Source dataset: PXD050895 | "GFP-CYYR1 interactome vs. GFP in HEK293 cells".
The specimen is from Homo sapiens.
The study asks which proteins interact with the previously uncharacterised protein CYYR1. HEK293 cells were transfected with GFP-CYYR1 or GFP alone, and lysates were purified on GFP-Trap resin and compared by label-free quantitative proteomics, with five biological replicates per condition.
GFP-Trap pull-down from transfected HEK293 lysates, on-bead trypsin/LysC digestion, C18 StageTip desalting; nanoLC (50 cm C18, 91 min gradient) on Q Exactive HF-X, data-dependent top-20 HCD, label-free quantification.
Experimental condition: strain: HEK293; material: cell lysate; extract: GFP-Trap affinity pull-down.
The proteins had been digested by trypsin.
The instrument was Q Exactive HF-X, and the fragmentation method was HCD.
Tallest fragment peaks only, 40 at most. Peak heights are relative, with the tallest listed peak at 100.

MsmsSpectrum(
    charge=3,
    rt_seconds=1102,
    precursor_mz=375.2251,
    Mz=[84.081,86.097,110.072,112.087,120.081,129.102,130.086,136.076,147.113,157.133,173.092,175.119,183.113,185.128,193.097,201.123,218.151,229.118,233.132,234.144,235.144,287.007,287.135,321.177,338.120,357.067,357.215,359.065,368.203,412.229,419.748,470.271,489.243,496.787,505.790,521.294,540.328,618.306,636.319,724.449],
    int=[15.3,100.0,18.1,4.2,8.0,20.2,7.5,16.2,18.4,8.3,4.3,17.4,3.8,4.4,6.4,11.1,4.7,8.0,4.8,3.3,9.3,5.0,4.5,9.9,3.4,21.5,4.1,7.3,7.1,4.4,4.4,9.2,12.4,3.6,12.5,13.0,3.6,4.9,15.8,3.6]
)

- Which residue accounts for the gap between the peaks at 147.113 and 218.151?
  With a residue mass of 71.037, alanine (A) matches the gap of 71.038.

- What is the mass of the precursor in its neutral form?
  Using (m/z − 1.00728) × 3, the mass is 1122.653 Da.

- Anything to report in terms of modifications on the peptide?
  No, there is none to report.

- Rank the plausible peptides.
  IATNALKGHAK [confident, 99%]

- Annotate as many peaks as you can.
  y1: 147.113
y2: 218.151
y4: 412.229
y5: 540.328
y7: 724.449
y8^2: 419.748
y9^2: 470.271
y10^2: 505.790
b2: 185.128
y1-H2O: 129.102
y1-NH3: 130.086
y2-NH3: 201.123
y10-H2O^2: 496.787
a2: 157.133
int AT: 173.092
int ATN: 287.135
imm. K-NH3: 84.081
imm. L/I: 86.097
imm. H: 110.072

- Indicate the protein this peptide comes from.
  2',5'-phosphodiesterase 12 (PDE12, Q6L8Q7), residues 78 to 88.

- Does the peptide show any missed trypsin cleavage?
  1 missed: after K7.